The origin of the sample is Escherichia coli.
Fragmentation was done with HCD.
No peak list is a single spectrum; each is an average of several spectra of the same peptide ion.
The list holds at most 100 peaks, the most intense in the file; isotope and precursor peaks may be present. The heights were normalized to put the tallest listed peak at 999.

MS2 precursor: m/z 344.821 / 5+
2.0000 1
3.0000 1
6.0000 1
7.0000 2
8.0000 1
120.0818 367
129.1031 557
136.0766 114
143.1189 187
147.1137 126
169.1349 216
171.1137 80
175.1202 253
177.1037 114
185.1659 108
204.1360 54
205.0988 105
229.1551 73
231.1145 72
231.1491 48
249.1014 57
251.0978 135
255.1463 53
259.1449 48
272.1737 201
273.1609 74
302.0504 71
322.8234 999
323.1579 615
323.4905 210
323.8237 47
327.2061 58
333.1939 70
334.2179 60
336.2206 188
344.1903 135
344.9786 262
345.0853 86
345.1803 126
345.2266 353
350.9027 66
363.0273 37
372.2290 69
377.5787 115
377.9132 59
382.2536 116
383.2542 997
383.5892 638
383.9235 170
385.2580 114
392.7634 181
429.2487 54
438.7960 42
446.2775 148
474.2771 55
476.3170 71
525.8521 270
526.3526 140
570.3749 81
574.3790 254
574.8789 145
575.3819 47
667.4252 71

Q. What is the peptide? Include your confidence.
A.
- LGVGFVPVRKPGKLPR - 99%

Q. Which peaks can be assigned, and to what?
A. y1 (175.1202) | y2 (272.1737) | y3 (385.2580) | y5 (570.3749) | y6 (667.4252) | y6²⁺ (334.2179) | y8²⁺ (476.3170) | y9²⁺ (525.8521) | y9³⁺ (350.9027) | y10²⁺ (574.3790) | y10³⁺ (383.2542) | b2 (171.1137) | b4 (327.2061) | b5 (474.2771) | y2-NH3 (255.1463) | a2 (143.1189) | a5 (446.2775) | internal GF-CO (177.1037) | internal GF (205.0988) | internal RKP (382.2536) | imm(F) (120.0818) | y10³⁺ M+1 (383.5892) | y10³⁺ M+2 (383.9235) | y9²⁺ M+1 (526.3526) | y10²⁺ M+1 (574.8789) | y10²⁺ M+2 (575.3819)

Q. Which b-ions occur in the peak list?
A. b2, b4 and b5.